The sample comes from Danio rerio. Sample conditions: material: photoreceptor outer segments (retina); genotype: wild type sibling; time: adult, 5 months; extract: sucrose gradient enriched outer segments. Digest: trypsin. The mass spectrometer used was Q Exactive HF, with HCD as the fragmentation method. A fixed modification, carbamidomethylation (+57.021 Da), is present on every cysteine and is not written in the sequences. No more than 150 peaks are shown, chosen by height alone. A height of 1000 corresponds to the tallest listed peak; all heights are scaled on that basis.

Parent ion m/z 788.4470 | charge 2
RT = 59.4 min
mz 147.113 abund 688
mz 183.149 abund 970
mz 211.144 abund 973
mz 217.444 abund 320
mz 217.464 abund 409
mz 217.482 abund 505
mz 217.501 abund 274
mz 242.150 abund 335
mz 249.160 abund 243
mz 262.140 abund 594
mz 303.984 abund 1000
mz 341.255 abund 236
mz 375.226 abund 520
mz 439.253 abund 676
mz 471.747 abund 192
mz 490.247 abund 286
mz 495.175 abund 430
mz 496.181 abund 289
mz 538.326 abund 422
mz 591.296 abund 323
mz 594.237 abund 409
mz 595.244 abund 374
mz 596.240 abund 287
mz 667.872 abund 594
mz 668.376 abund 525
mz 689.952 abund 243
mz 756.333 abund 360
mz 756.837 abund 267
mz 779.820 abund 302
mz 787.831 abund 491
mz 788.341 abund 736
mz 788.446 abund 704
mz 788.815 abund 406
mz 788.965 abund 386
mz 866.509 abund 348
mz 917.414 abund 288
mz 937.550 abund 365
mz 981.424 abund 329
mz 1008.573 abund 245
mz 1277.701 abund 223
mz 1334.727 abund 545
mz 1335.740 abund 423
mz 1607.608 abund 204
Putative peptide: LQGPATAAEVHQILK - good, 90%
Molecular formula: C70H118N20O21
Matched intensity: 27%
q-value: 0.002
Observed mass: 1574.879 Da
Annotation: 147.11 -> y1, 866.51 -> y7, 937.55 -> y8, 1008.57 -> y9, 1277.70 -> y12, 1334.73 -> y13, 667.87 -> y13++, 242.15 -> b2, 788.45 -> prec++, 668.38 -> y13++ isotope, 1335.74 -> y13 isotope